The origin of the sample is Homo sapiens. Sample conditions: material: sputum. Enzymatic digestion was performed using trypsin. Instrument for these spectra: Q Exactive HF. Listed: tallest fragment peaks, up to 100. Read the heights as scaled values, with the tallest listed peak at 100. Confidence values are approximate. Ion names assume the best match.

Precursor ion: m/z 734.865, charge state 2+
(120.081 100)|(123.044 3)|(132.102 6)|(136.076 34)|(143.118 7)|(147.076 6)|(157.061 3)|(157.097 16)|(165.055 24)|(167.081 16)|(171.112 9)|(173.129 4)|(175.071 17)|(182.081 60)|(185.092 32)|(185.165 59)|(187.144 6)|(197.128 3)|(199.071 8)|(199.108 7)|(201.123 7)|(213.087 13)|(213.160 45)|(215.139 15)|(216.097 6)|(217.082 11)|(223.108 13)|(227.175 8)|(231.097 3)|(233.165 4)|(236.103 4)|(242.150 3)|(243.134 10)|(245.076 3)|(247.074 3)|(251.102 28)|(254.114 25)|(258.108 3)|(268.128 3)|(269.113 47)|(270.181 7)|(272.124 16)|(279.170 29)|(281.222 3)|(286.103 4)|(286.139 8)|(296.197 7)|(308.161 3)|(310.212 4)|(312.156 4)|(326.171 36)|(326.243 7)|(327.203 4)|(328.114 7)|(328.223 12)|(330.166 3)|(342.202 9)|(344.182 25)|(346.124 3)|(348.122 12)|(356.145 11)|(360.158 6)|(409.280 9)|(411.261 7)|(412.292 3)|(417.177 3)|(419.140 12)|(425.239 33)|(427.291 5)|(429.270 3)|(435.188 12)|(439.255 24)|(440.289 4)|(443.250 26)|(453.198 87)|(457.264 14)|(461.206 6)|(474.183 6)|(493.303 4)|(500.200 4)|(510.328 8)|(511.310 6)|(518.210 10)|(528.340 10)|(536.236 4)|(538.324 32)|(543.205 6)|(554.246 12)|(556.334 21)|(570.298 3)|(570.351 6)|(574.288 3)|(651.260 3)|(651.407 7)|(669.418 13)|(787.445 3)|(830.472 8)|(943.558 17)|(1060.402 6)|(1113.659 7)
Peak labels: y1 +Y 182.081; y2 +S 269.113; y3 +S 356.145; y4 +P 453.198; y5 +T 554.246; b2 +VI 213.160; b3 +E 342.202; b4 +T 443.250; b5 +L 556.334; b6 +L 669.418; y2-18 251.102; y4-18 435.188; y5-18 536.236; y6-18 651.260; b4-18 425.239; b5-18 538.324; b6-18 651.407; a2 185.165; a5 528.340; internal SS-28 147.076; internal SS-18 157.061; internal PS-28 157.097; internal PS-18 167.081; internal TP-28 171.112; internal SS 175.071; internal PS 185.092; internal TL-28 187.144; internal TL-18 197.128; internal DT-18 199.071; internal TP 199.108; internal ET-18 213.087; internal TL 215.139; internal DT 217.082; internal LL 227.175; internal ET 231.097; internal IE 243.134; internal MD 247.074; internal PSS-18 254.114; internal TPS-18 268.128; internal PSS 272.124; internal TPS 286.139; internal TLL-18 310.212; internal IET-18 326.171; internal TLL 328.223; internal IET 344.182; internal MDT 348.122; internal LMD 360.158; internal IETL 457.264; internal LMDT 461.206; Imm-Y 136.076
Candidate: VIETLLMDTPSSY
Conf.: 99%
PTMs: none; Calculated mass: 1467.7167 Da; Backbone bonds with an ion: 10 of 12; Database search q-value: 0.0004; Protein match: Uteroglobin (SCGB1A1, P11684); Protein positions: 30-42; Stretches of unproven order: V1-I2, M7-D8